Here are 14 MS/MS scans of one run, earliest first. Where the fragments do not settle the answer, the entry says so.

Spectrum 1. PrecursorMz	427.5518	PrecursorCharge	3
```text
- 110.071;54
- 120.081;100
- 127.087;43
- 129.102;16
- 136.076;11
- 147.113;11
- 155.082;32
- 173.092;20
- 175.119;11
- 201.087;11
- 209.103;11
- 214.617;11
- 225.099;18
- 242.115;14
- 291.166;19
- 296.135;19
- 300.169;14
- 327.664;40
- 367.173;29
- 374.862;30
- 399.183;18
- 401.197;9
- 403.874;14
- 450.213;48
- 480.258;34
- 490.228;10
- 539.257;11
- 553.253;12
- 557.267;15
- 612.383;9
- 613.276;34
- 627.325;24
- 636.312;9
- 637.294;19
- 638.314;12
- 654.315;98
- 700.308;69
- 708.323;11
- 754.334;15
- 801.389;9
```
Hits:
1. ASHALFPEHSGK [0.99]
Residues the ladder does not order: none
Annotated peaks: 110.071 -> immonium H, 120.081 -> immonium F, 129.102 -> y1-H2O+, 147.113 -> y1+, 209.103 -> internal-HA, 214.617 -> y4++, 225.099 -> internal-SH, 291.166 -> y3+, 296.135 -> b3+, 327.664 -> y6++, 367.173 -> b4+, 374.862 -> y10+++, 401.197 -> y7++, 403.874 -> y11+++, 480.258 -> b5+, 539.257 -> b10++, 557.267 -> y5+, 627.325 -> b6+, 636.312 -> y6-H2O+, 637.294 -> y6-NH3+, 654.315 -> y6+, 801.389 -> y7+
Probable second peptide in the scan: GPSYGMSR, charge 2, m/z 427.70; its peaks: 155.082 -> b2+, 175.119 -> y1+, 242.115 -> b3+, 450.213 -> y4+, 613.276 -> y5+, 700.308 -> y6+

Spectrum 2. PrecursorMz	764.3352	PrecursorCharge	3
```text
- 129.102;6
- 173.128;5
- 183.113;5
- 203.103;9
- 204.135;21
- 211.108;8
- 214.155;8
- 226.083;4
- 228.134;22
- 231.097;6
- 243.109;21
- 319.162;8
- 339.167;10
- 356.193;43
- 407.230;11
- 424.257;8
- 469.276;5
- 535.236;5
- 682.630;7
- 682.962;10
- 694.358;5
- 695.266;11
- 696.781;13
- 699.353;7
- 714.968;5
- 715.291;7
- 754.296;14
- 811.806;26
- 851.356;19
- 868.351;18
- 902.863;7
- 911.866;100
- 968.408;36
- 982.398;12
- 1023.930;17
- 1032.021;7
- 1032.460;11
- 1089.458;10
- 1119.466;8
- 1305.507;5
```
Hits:
1. INQISLDDSGEHMGVC(cam)SEDGK [0.99]
Residues the ladder does not order: S9-E11, G14-V15, S17-E18, G20-K21
Annotated peaks: 129.102 -> y1-H2O+, 204.135 -> y2+, 211.108 -> b2-NH3+, 228.134 -> b2+, 243.109 -> internal-NQ, 319.162 -> y3+, 339.167 -> b3-NH3+, 356.193 -> b3+, 469.276 -> b4+, 535.236 -> y5+, 695.266 -> y6+, 696.781 -> y13++, 754.296 -> y14++, 811.806 -> y15++, 851.356 -> y8+, 868.351 -> y16++, 902.863 -> y17-H2O++, 911.866 -> y17++, 968.408 -> y18++, 982.398 -> y9+, 1023.930 -> y19-NH3++, 1089.458 -> y20++, 1119.466 -> y10+

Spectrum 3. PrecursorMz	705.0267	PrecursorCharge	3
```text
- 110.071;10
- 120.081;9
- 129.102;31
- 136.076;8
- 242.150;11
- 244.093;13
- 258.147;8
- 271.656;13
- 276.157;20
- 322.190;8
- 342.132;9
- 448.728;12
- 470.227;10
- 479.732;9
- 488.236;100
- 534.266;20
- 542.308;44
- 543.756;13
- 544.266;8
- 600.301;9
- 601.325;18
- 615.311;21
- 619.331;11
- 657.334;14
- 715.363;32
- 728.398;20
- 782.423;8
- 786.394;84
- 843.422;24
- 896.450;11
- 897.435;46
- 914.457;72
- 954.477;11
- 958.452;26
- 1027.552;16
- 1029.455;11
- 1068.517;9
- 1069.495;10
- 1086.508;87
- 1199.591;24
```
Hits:
1. KAGTQELDDQIQANLPDEK [0.90]
Residues the ladder does not order: K1-E6, P16-D17, E18-K19
Annotated peaks: 120.081 -> b3-H2O++, 129.102 -> y1-H2O+, 242.150 -> internal-QI, 244.093 -> internal-DQ, 258.147 -> y2-H2O+, 276.157 -> y2+, 342.132 -> internal-PDE, 448.728 -> y8-H2O++, 470.227 -> y4-H2O+, 479.732 -> b9++, 488.236 -> y4+, 543.756 -> b10++, 600.301 -> b11++, 601.325 -> y5+, 615.311 -> b6+, 715.363 -> y6+, 728.398 -> b7+, 786.394 -> y7+, 843.422 -> b8+, 896.450 -> y8-H2O+, 897.435 -> y8-NH3+, 914.457 -> y8+, 958.452 -> b9+, 1027.552 -> y9+, 1069.495 -> b10-NH3+, 1086.508 -> b10+, 1199.591 -> b11+

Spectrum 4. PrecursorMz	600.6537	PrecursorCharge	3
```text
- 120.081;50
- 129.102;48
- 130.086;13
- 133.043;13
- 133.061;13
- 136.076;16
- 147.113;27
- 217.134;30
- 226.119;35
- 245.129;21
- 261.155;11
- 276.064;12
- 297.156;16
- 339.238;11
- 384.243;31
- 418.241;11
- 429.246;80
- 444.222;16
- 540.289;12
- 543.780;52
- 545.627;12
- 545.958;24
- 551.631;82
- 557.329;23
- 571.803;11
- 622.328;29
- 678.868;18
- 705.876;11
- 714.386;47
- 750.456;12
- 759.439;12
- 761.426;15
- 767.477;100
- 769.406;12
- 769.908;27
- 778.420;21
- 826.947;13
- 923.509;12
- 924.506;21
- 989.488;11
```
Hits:
1. FPQALTC(cam)NTPLKPANK [0.99]
Residues the ladder does not order: C7-T9, P10-K12, P13-A14
Annotated peaks: 120.081 -> immonium F, 129.102 -> y1-H2O+, 130.086 -> y1-NH3+, 133.043 -> immonium C(cam), 147.113 -> y1+, 217.134 -> a2+, 226.119 -> internal-PQ, 245.129 -> b2+, 261.155 -> y2+, 297.156 -> internal-PQA, 339.238 -> internal-PLK, 384.243 -> y7++, 429.246 -> y4+, 444.222 -> b4+, 551.631 -> y15+++, 571.803 -> y10++, 622.328 -> y11++, 678.868 -> y12++, 705.876 -> y13-NH3++, 714.386 -> y13++, 750.456 -> y7-NH3+, 767.477 -> y7+, 769.406 -> y14-H2O++, 769.908 -> y14-NH3++, 778.420 -> y14++, 826.947 -> y15++

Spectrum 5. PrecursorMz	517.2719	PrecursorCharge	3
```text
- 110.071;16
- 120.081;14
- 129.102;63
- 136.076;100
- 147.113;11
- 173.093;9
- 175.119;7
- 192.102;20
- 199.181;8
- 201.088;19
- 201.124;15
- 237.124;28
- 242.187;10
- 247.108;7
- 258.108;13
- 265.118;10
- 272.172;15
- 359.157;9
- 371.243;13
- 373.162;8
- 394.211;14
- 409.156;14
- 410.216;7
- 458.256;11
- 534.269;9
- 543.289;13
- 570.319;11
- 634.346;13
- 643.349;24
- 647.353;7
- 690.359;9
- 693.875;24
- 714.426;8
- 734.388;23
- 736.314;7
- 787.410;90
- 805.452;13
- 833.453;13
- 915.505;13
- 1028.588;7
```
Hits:
1. YTEQLKPFGDVPR [0.99]
Residues the ladder does not order: E3-Q4, G9-D10
Annotated peaks: 120.081 -> immonium F, 136.076 -> immonium Y, 175.119 -> y1+, 237.124 -> a2+, 242.187 -> internal-LK, 247.108 -> b2-H2O+, 258.108 -> internal-EQ, 265.118 -> b2+, 272.172 -> y2+, 359.157 -> internal-TEQ, 371.243 -> y3+, 394.211 -> y7++, 458.256 -> y8++, 543.289 -> y5+, 570.319 -> y10-NH3++, 634.346 -> y11-H2O++, 643.349 -> y11++, 690.359 -> y6+, 693.875 -> y12++, 787.410 -> y7+, 915.505 -> y8+, 1028.588 -> y9+

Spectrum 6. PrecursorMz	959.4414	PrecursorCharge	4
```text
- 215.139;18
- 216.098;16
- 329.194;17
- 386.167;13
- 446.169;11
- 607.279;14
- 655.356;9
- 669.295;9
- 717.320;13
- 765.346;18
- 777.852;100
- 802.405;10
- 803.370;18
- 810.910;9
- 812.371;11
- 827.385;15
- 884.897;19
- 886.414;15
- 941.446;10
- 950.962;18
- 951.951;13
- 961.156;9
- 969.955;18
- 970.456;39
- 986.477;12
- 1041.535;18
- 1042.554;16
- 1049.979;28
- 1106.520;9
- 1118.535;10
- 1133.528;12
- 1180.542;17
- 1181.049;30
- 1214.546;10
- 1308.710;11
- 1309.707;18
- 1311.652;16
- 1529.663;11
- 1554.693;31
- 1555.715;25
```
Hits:
1. ELSSGQDVAHSPQESALC(cam)GLDVPGGEAAADGGHC(cam)LSQK [0.60]
2. something else [0.40]
Annotated peaks: 215.139 -> a2+, 216.098 -> internal-SQ, 446.169 -> internal-C(cam)GLD, 777.852 -> y16++, 803.370 -> b16-H2O++, 812.371 -> b16++, 827.385 -> y17++, 884.897 -> y18++, 886.414 -> y8+, 941.446 -> y19++, 969.955 -> y20++, 970.456 -> y20++ iso1, 1049.979 -> y21++, 1106.520 -> y22++, 1133.528 -> y23-NH3++, 1180.542 -> b23-H2O++, 1181.049 -> b23-NH3++, 1214.546 -> y12+, 1554.693 -> y16+

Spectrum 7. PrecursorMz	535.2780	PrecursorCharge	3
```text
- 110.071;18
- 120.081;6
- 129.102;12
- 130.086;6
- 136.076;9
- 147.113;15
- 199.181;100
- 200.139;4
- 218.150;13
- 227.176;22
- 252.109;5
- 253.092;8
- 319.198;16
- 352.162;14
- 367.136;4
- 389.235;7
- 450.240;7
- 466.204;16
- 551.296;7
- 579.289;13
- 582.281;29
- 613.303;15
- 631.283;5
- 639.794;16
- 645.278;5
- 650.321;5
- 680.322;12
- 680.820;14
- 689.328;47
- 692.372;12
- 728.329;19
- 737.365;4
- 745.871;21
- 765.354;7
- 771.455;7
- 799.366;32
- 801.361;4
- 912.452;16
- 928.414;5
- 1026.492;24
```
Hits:
1. LIVDHNIADYMTAK [0.99]
Residues the ladder does not order: none
Annotated peaks: 110.071 -> immonium H, 129.102 -> y1-H2O+, 130.086 -> y1-NH3+, 136.076 -> immonium Y, 147.113 -> y1+, 199.181 -> a2+, 200.139 -> y2-H2O+, 218.150 -> y2+, 227.176 -> b2+, 252.109 -> internal-HN, 253.092 -> internal-DH, 319.198 -> y3+, 352.162 -> internal-VDH, 367.136 -> internal-DHN, 450.240 -> y4+, 466.204 -> internal-VDHN, 582.281 -> y10++, 613.303 -> y5+, 631.283 -> y11-NH3++, 639.794 -> y11++, 680.322 -> y12-H2O++, 680.820 -> y12-NH3++, 689.328 -> y12++, 692.372 -> b6+, 728.329 -> y6+, 745.871 -> y13++, 799.366 -> y7+, 912.452 -> y8+, 1026.492 -> y9+

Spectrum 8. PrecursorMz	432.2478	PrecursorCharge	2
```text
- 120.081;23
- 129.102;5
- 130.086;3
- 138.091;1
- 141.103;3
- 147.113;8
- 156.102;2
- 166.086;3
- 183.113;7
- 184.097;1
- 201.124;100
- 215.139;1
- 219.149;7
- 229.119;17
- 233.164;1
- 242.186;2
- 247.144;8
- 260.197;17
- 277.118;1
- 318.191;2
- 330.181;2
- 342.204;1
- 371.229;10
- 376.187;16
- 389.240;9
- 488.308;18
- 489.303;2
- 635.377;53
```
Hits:
1. DLFVELK [0.99]
Residues the ladder does not order: D1-L2
Annotated peaks: 120.081 -> immonium F, 129.102 -> y1-H2O+, 130.086 -> y1-NH3+, 147.113 -> y1+, 201.124 -> a2+, 219.149 -> internal-FV-CO, 229.119 -> b2+, 242.186 -> y2-H2O+, 247.144 -> internal-FV, 260.197 -> y2+, 318.191 -> y5++, 342.204 -> internal-VEL, 371.229 -> y3-H2O+, 376.187 -> b3+, 389.240 -> y3+, 488.308 -> y4+, 635.377 -> y5+

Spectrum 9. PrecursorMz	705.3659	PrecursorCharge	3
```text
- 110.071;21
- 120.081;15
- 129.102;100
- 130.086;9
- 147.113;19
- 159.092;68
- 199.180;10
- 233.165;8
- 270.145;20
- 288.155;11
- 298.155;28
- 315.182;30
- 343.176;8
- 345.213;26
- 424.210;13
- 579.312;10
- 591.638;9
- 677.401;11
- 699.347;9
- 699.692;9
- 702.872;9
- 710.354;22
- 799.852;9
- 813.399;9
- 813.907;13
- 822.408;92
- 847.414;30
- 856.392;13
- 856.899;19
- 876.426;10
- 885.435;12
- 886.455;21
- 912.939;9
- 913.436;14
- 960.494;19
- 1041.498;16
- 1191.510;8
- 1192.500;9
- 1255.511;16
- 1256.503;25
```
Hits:
1. GVWKPETNEILHMSFPTK [0.99]
Residues the ladder does not order: G1-W3, P5-E9, S14-F15, P16-T17
Annotated peaks: 110.071 -> immonium H, 120.081 -> immonium F, 129.102 -> a2+, 130.086 -> y1-NH3+, 147.113 -> y1+, 159.092 -> immonium W, 315.182 -> a3+, 343.176 -> b3+, 345.213 -> y3+, 424.210 -> y7++, 579.312 -> y5+, 699.692 -> precursor-NH3+++, 702.872 -> b12++, 710.354 -> y6+, 813.399 -> y14-H2O++, 813.907 -> y14-H2O++ iso1, 822.408 -> y14++, 847.414 -> y7+, 876.426 -> b15-H2O++, 885.435 -> b15++, 886.455 -> y15++, 960.494 -> y8+, 1041.498 -> b9+

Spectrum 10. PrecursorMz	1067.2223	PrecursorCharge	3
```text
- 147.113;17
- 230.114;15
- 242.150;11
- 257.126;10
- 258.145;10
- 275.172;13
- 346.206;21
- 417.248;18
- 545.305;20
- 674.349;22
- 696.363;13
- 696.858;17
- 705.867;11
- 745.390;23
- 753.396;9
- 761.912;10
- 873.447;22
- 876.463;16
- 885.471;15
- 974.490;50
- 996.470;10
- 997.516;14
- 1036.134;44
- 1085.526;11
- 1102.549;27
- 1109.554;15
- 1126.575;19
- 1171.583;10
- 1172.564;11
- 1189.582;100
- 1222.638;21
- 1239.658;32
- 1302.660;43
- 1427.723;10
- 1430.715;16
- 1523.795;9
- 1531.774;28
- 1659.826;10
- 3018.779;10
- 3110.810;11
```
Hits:
1. QQLQEKEELISTLQTQLSQTQAEQAAQK [0.99]
Residues the ladder does not order: L3-L9, S11-T12
Annotated peaks: 147.113 -> y1+, 230.114 -> internal-QT, 242.150 -> internal-QL, 257.126 -> b2+, 258.145 -> y2-NH3+, 275.172 -> y2+, 346.206 -> y3+, 417.248 -> y4+, 545.305 -> y5+, 674.349 -> y6+, 705.867 -> b12-NH3++, 745.390 -> y7+, 761.912 -> b13-H2O++, 873.447 -> y8+, 876.463 -> b15-H2O++, 885.471 -> b15++, 974.490 -> y9+, 996.470 -> b8-NH3+, 997.516 -> b17-NH3++, 1085.526 -> y10-NH3+, 1102.549 -> y10+, 1109.554 -> b9-NH3+, 1126.575 -> b9+, 1171.583 -> y11-H2O+, 1172.564 -> y11-NH3+, 1189.582 -> y11+, 1222.638 -> b10-NH3+, 1239.658 -> b10+, 1302.660 -> y12+, 1427.723 -> b12+, 1430.715 -> y13+, 1523.795 -> b13-NH3+, 1531.774 -> y14+, 1659.826 -> y15+

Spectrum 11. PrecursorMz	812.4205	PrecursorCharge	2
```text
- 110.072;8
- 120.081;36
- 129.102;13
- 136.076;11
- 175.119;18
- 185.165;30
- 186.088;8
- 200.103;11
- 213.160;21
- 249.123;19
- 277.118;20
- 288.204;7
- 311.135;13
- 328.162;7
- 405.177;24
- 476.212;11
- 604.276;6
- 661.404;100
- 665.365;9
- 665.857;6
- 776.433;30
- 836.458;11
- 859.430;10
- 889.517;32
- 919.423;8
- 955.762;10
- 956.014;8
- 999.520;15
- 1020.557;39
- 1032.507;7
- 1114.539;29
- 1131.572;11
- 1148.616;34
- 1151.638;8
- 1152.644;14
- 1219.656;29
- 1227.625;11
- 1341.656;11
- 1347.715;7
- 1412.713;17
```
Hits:
1. FEQAQMLDPYLIR [0.90]
Residues the ladder does not order: F1-E2, P9-L11
Annotated peaks: 120.081 -> immonium F, 136.076 -> immonium Y, 175.119 -> y1+, 200.103 -> internal-QA, 249.123 -> a2+, 277.118 -> b2+, 288.204 -> y2+, 328.162 -> internal-QAQ, 405.177 -> b3+, 476.212 -> b4+, 604.276 -> b5+, 661.404 -> y5+, 776.433 -> y6+, 889.517 -> y7+, 1020.557 -> y8+, 1148.616 -> y9+, 1219.656 -> y10+, 1347.715 -> y11+

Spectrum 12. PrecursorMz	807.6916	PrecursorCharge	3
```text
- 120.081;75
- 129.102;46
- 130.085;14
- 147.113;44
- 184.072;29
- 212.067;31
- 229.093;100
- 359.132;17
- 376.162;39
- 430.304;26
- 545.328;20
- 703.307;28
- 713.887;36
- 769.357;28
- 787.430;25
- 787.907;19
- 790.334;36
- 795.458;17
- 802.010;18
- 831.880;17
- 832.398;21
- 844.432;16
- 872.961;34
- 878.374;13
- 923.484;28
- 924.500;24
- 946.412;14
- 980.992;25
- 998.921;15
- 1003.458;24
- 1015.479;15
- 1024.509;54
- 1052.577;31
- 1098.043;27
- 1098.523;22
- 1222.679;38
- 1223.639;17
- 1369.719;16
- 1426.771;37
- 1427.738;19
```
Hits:
1. DGDKNNDGRIDYDEFLEFMK [0.90]
Residues the ladder does not order: D1-K4, N6-D7, G8-E17, F18-M19
Annotated peaks: 120.081 -> immonium F, 129.102 -> y1-H2O+, 130.085 -> y1-NH3+, 147.113 -> y1+, 802.010 -> precursor-NH3+++, 831.880 -> y13++, 946.412 -> y15++, 998.921 -> b17++, 1003.458 -> y16++

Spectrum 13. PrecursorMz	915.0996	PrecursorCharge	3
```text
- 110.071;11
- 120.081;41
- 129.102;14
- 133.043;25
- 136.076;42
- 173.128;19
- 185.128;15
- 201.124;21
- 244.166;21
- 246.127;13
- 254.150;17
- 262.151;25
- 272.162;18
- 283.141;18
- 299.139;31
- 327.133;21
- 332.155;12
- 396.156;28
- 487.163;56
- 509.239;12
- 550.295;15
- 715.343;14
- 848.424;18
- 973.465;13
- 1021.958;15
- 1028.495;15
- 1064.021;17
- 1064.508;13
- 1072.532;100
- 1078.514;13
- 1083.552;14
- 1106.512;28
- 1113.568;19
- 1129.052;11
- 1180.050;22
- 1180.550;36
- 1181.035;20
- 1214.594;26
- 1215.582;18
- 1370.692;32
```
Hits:
1. YYC(cam)LPTGWANFGVTSEEELHLTR [0.90]
Residues the ladder does not order: P5-T6, G7-F11, G12-V13, S15-R23
Annotated peaks: 110.071 -> immonium H, 120.081 -> immonium F, 133.043 -> immonium C(cam), 136.076 -> immonium Y, 173.128 -> internal-VT-CO, 201.124 -> internal-VT, 299.139 -> a2+, 327.133 -> b2+, 487.163 -> b3+, 973.465 -> y17++, 1064.021 -> y19-NH3++, 1072.532 -> y19++, 1113.568 -> y9+, 1129.052 -> y20++, 1214.594 -> y10+, 1370.692 -> y12+

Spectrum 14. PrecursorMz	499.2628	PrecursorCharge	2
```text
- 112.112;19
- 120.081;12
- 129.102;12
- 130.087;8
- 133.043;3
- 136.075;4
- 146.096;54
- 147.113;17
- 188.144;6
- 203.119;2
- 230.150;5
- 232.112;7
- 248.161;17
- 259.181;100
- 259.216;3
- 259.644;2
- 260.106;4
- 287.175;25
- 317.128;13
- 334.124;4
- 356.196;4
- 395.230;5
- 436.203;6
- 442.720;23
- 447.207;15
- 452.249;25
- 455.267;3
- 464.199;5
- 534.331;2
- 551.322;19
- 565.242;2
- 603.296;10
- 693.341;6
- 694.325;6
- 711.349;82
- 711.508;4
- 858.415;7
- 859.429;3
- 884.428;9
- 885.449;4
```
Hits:
1. GTKC(cam)QLYK [0.80]
2. something else [0.20]
Annotated peaks: 129.102 -> y1-H2O+, 130.087 -> y1-NH3+, 133.043 -> immonium C(cam), 136.075 -> immonium Y, 147.113 -> y1+, 230.150 -> internal-TK, 259.181 -> a3+, 287.175 -> b3+, 447.207 -> b4+, 551.322 -> y4+, 694.325 -> y5-NH3+, 711.349 -> y5+

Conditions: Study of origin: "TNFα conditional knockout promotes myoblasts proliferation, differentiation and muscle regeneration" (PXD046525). Sample organism: Mus musculus. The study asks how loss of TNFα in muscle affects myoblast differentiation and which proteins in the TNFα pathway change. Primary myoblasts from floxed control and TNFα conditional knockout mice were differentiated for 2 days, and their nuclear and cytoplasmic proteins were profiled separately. Sample details: material: primary myoblasts; genotype: floxed control (Tnf flox); time: 2 days differentiation; extract: nuclear protein fraction. The peptides come from proteins digested with trypsin. The measurements used Orbitrap Exploris 480 as the mass spectrometer and HCD for fragmentation.